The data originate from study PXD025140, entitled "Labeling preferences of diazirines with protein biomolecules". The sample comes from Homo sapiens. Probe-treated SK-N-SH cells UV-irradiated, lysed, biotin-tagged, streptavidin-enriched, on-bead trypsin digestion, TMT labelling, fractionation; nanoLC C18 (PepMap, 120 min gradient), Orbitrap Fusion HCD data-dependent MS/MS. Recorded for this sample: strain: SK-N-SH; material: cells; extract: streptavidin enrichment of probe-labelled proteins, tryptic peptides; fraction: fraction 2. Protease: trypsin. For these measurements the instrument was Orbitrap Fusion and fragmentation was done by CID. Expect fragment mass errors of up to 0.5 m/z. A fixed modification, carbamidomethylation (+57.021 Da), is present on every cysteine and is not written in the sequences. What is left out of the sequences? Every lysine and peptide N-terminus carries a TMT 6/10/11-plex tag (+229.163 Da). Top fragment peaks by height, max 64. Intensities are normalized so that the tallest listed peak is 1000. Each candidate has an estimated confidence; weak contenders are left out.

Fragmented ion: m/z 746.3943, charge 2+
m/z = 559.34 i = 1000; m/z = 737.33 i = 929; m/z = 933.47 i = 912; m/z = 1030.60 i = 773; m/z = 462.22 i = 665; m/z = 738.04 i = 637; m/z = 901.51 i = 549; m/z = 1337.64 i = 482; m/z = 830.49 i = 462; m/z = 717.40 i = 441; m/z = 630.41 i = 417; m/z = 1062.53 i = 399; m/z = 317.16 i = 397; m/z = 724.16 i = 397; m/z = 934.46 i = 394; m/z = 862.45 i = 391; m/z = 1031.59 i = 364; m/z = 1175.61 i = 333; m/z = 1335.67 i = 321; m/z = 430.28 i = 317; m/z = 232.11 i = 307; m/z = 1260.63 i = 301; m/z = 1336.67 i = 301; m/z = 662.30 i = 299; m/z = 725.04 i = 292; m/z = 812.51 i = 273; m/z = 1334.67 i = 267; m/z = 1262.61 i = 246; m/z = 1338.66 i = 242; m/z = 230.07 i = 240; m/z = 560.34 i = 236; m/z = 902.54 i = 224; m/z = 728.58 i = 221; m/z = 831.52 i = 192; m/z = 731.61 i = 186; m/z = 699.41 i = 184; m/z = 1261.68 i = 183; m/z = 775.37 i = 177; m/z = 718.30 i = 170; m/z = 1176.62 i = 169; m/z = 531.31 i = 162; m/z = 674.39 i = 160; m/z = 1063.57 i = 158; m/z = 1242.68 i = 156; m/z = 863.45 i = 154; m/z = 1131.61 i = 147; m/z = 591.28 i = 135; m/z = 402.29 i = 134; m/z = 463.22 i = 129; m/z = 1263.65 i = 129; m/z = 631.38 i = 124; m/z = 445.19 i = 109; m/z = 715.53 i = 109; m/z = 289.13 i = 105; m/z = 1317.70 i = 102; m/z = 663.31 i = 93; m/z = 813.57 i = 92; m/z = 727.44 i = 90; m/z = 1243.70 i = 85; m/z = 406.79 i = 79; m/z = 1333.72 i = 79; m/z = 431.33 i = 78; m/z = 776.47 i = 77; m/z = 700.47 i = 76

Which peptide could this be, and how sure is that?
{"SLEASLAETEGR": "99%"}

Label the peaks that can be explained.
232.11 y2
289.13 a1
317.16 b1
402.29 a2
430.28 b2
431.33 b2 13C
445.19 y4-NH3
462.22 y4
463.22 y4 13C
531.31 a3
559.34 b3
560.34 b3 13C
591.28 y5
630.41 b4
631.38 b4 13C
662.30 y6
663.31 y6 13C
699.41 b5-H2O
700.47 b5-H2O 13C
717.40 b5
718.30 b5 13C
737.33 precursor-H2O 2+
775.37 y7
776.47 y7 13C
812.51 b6-H2O
813.57 b6-H2O 13C
830.49 b6
831.52 b6 13C
862.45 y8
863.45 y8 13C
901.51 b7
902.54 b7 13C
933.47 y9
934.46 y9 13C
1030.60 b8
1031.59 b8 13C
1062.53 y10
1063.57 y10 13C
1131.61 b9
1175.61 y11
1176.62 y11 13C
1242.68 b10-H2O
1243.70 b10-H2O 13C
1260.63 b10
1261.68 b10 13C
1317.70 b11

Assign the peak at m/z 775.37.
m/z 775.37 represents y7, namely the last 7 residues (LAETEGR), charge 1+.

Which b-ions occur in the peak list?
b1, b2, b3, b4, b5, b6, b7, b8, b9, b10 and b11.

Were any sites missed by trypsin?
No, none.